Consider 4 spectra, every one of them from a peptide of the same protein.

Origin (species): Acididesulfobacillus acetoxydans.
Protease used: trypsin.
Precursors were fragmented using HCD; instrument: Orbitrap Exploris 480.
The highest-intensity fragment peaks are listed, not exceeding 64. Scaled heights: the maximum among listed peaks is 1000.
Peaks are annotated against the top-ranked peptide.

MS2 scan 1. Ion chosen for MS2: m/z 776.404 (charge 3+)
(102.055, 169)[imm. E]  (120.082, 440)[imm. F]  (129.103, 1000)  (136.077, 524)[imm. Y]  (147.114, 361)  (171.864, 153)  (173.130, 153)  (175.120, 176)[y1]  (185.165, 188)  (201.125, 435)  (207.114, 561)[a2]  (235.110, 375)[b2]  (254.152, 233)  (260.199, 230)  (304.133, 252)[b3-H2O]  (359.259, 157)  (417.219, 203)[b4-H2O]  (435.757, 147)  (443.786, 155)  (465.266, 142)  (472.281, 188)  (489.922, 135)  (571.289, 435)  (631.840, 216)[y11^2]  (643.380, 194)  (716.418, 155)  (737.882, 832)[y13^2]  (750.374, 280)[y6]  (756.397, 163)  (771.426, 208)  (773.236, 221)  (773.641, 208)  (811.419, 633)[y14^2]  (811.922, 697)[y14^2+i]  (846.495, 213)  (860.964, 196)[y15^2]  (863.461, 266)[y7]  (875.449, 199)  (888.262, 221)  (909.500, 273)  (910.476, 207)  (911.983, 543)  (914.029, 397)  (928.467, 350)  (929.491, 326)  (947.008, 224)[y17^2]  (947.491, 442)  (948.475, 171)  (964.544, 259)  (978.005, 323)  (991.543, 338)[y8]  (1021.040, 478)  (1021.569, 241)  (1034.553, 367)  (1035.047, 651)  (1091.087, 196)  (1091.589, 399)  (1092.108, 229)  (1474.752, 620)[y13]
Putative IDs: {"YASLATVFPDAAEKLFEVAER": "99%"}

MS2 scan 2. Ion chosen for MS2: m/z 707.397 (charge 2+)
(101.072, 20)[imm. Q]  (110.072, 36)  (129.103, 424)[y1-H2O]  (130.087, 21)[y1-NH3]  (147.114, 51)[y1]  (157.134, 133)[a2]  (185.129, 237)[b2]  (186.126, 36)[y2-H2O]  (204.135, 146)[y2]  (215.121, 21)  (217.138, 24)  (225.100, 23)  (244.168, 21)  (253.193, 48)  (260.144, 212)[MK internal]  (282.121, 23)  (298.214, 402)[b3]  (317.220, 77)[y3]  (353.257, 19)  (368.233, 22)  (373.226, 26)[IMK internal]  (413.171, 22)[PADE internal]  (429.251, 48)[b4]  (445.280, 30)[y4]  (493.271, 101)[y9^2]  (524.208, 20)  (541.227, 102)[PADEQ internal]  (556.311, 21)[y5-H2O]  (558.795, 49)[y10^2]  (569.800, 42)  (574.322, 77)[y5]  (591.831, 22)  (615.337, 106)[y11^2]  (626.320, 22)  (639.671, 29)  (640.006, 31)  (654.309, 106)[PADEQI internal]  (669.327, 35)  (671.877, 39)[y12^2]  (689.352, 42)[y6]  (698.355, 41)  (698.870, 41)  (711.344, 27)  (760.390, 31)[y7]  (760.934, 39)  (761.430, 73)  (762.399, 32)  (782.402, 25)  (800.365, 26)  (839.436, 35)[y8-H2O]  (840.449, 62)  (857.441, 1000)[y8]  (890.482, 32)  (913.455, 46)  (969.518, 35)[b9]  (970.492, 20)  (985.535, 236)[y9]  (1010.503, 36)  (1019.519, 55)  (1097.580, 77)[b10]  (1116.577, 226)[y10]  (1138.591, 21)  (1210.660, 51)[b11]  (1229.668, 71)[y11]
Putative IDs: {"ALIMKPADEQIGK": "99%"}

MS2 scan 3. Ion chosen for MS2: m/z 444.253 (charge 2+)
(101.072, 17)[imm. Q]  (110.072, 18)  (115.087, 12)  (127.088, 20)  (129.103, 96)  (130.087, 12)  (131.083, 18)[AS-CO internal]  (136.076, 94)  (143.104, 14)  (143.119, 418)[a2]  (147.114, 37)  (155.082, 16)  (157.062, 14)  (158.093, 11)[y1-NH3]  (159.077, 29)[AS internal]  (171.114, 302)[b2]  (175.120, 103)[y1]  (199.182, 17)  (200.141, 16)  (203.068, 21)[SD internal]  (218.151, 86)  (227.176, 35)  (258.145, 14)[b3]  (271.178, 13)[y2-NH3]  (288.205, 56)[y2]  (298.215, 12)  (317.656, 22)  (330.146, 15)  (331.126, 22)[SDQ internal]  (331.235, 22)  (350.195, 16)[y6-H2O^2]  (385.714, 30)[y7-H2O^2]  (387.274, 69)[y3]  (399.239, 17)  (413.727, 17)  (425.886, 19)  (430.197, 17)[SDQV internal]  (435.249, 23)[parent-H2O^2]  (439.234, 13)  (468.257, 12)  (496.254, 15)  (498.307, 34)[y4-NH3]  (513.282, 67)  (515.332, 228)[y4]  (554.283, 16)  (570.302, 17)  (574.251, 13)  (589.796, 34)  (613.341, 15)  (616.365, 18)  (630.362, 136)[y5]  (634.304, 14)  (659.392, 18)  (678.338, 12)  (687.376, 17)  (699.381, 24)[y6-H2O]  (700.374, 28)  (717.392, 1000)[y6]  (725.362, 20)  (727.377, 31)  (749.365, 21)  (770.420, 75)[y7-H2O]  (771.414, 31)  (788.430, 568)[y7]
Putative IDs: {"VASDQVLR": "99%"}

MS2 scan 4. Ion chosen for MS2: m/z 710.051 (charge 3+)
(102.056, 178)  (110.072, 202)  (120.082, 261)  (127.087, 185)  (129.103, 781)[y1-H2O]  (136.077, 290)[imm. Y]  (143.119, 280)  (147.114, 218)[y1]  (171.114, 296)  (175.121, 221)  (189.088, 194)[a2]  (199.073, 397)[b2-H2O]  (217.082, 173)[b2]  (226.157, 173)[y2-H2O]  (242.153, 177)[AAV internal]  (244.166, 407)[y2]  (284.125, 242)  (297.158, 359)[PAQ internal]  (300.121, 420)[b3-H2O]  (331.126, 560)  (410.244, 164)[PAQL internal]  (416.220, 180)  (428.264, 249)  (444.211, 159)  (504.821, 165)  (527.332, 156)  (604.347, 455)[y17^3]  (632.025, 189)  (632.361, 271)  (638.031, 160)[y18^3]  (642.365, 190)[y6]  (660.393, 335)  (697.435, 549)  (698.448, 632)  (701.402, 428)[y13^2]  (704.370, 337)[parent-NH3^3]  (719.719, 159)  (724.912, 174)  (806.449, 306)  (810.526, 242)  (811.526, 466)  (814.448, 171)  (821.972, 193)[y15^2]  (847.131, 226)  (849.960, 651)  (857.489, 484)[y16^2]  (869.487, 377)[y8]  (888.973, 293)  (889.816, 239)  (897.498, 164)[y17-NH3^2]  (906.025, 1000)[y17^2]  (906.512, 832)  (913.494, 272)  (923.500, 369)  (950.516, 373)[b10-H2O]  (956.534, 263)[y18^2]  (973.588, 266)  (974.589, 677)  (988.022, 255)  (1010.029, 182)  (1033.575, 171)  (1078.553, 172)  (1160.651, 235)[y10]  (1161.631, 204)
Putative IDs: {"DTTPAQLAAVYKNLAQAQPK": "90%"}
Further peaks fit a co-eluting peptide: TGGDIYIGIVGPVR, charge 2, m/z 708.90; its peaks: 175.12 -> y1, 331.13 -> b4, 428.26 -> y4, 444.21 -> b5, 527.33 -> y5, 697.44 -> y7, 810.53 -> y8, 973.59 -> y9

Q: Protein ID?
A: Pyruvate:ferredoxin oxidoreductase (DEACI_1074, A0A8S0WWS8).

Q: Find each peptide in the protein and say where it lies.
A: DTTPAQLAAVYKNLAQAQPK (368-387), ALIMKPADEQIGK (763-775), VASDQVLR (927-934), YASLATVFPDAAEKLFEVAER (1139-1159).

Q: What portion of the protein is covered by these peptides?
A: Of the 1179 residues in the protein, the peptides cover 62, or 5%.